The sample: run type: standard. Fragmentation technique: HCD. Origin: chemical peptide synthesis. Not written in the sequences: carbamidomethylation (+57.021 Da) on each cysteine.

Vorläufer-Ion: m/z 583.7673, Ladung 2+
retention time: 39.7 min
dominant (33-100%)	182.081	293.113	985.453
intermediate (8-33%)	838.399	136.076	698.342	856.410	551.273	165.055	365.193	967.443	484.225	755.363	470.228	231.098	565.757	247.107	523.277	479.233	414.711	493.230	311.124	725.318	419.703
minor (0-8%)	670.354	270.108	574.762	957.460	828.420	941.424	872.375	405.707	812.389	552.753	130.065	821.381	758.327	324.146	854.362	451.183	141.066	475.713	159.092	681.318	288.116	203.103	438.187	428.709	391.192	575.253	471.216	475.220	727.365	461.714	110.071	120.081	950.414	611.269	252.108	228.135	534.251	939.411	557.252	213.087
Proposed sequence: INHWFGTEY 99%
Formula: C56H71N13O15
Precursor mass error: +0.7 ppm
Bonds covered: 7 of 8
Annotation: 110.071 = immonium H, 120.081 = immonium F, 136.076 = immonium Y, 159.092 = immonium W, 182.081 = y1, 203.103 = int. TE-28, 213.087 = int. TE-18, 228.135 = b2, 231.098 = int. TE, 252.108 = int. NH, 293.113 = y2-18, 311.124 = y2, 324.146 = int. HW, 365.193 = b3, 419.703 = b7-18(2+), 428.709 = b7(2+), 438.187 = int. NHW, 451.183 = y4-18, 471.216 = int. HWF, 484.225 = b8-18(2+), 493.230 = b8(2+), 523.277 = a4, 534.251 = b4-17, 551.273 = b4, 574.762 = prec-18(2+), 575.253 = prec-17(2+), 681.318 = b5-17, 698.342 = b5, 727.365 = a6, 755.363 = b6, 828.420 = a7, 838.399 = b7-18, 856.410 = b7, 957.460 = a8, 967.443 = b8-18, 985.453 = b8